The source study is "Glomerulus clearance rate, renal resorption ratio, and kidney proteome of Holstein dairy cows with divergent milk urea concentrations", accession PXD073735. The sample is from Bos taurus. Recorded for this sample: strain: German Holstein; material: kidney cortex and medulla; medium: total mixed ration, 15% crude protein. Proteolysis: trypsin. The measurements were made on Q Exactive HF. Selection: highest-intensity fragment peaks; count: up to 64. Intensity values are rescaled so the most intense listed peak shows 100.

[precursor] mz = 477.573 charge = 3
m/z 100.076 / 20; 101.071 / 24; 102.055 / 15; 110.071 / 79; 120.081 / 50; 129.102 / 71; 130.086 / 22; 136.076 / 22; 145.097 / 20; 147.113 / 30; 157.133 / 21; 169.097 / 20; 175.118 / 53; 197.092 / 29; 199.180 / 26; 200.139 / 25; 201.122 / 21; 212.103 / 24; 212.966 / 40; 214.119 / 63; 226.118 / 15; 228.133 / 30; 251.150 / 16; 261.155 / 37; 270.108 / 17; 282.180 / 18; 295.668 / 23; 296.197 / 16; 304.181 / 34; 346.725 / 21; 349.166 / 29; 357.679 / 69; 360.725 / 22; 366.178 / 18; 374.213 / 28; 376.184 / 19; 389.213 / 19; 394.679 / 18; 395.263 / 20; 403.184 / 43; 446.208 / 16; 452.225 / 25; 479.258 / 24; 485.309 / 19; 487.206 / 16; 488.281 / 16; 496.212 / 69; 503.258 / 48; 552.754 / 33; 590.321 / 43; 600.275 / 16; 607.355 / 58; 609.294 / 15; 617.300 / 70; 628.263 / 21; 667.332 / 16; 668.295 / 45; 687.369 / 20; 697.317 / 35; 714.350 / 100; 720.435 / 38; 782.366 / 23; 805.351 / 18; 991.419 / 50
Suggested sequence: VNLIGEHTDYNR, 99%
Monoisotopic mass: 1429.6950 Da | Share of listed intensity explained: 29% | Backbone bonds with an ion: 7 of 11 | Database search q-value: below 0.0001 | Source protein: Galactokinase (GALK1, A6H768) | Residues: 38-49 | Protein's organism: Bos taurus | Measured neutral mass: 1429.697 Da
Annotation: E immonium = 102.055, H immonium = 110.071, Y immonium = 136.076, y(1) = 175.118, b(2)-NH3 = 197.092, b(2) = 214.119, y(6) 2+ = 403.184, y(3) = 452.225, y(8)-H2O 2+ = 487.206, y(8) 2+ = 496.212, y(9) 2+ = 552.754, y(10) 2+ = 609.294, y(5) = 668.295, y(6) = 805.351, y(8) = 991.419